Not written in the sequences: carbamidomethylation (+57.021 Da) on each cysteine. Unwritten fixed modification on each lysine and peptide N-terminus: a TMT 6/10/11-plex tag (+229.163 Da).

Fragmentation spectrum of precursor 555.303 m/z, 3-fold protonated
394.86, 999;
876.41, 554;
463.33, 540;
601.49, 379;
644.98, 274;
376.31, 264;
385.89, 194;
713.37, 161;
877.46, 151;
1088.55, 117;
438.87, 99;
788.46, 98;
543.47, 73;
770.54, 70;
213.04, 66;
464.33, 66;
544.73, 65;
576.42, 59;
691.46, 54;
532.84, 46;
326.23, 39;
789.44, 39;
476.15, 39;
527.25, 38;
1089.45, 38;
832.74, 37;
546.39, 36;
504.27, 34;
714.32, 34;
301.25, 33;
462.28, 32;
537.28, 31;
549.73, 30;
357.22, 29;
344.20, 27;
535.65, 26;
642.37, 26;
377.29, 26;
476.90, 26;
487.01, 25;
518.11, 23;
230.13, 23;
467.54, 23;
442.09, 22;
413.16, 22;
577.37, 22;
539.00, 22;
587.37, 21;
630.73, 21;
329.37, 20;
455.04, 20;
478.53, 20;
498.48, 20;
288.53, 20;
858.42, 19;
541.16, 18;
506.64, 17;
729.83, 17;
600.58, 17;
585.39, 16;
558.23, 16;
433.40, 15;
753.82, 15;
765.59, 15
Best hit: PQEEYPDLSK [99%]
Mods: only the fixed ones; Molecular formula: C69[13C]8H120N14[15N]2O24; Intensity explained: 78%; Backbone bonds with an ion: 6 of 9; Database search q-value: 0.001; Observed mass: 1662.887 Da; Order not shown by the fragments: P1-E4
Fragment annotation: y1 (376.31) | y2 (463.33) | y3 (576.42) | y4 (691.46) | y5 (788.46) | y5(2+) (394.86) | b4 (713.37) | b5 (876.41) | b5(2+) (438.87) | b7 (1088.55) | b7(2+) (544.73) | b8(2+) (601.49) | b9(2+) (644.98) | y5-18(2+) (385.89) | y1 iso1 (377.29) | y2 iso1 (464.33) | y3 iso1 (577.37) | b4 iso1 (714.32) | y5 iso1 (789.44) | b5 iso1 (877.46) | b7 iso1 (1089.45)

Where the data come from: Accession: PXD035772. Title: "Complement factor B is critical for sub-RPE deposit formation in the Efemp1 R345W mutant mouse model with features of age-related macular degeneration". Source species: Mus musculus. Protein cleavage by trypsin. Mass spectrometer Orbitrap Fusion Lumos, fragmentation CID. Fragment masses are of low resolution, good to about 0.5 m/z.